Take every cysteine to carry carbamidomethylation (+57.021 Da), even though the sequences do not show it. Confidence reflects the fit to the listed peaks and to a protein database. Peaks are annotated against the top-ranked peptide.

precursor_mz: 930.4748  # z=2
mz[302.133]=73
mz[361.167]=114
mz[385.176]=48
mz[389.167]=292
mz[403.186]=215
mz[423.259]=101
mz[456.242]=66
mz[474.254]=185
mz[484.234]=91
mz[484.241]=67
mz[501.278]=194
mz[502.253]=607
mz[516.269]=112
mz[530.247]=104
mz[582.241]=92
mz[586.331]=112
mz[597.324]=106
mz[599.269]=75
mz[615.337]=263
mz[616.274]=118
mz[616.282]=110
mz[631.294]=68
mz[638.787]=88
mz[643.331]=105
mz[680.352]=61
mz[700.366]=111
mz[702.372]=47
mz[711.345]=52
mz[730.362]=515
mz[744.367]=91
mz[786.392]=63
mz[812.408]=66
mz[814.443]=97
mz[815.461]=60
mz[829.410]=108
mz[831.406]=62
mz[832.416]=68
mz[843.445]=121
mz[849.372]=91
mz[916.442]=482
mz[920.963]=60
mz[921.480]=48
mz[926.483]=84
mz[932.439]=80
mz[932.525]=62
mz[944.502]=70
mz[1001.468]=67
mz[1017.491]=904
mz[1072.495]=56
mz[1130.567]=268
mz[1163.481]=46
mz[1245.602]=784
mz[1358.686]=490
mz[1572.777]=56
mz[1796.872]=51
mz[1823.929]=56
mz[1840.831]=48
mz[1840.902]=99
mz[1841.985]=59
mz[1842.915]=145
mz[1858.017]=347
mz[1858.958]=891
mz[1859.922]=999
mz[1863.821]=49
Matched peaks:
ion	m/z
y3	423.259
y4	586.331
y5	700.366
y6	829.410
y7	916.442
y8	1017.491
y9	1130.567
y10	1245.602
y11	1358.686
y13	1572.777
b4	403.186
b5	502.253
b6	615.337
b7	730.362
b8	843.445
b9	944.502
b4-18	385.176
b5-18	484.241
b6-18	597.324
b9-18	926.483
a5	474.254
a7	702.372
prec	1859.922
internal SDV	302.133
internal SSDV	389.167
Peptide call: ISSDVIDITSENYYLK
Posterior probability: 0.99
PTMs: none; Precursor error: +8.1 ppm; Explained intensity: 63%; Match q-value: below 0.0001; Protein match: Uncharacterized protein (D1632_08805, A0A3M7LAD4); Protein positions: 80-95; Organism: Chryseobacterium nematophagum; Order not fixed by the main ion series: I1-S3, Y14-K16

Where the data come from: Origin (species): Chryseobacterium nematophagum. Sample conditions: material: culture supernatant (secreted proteins); time: overnight culture; extract: TCA precipitation. Protein cleavage by trypsin. Instrument = timsTOF HT.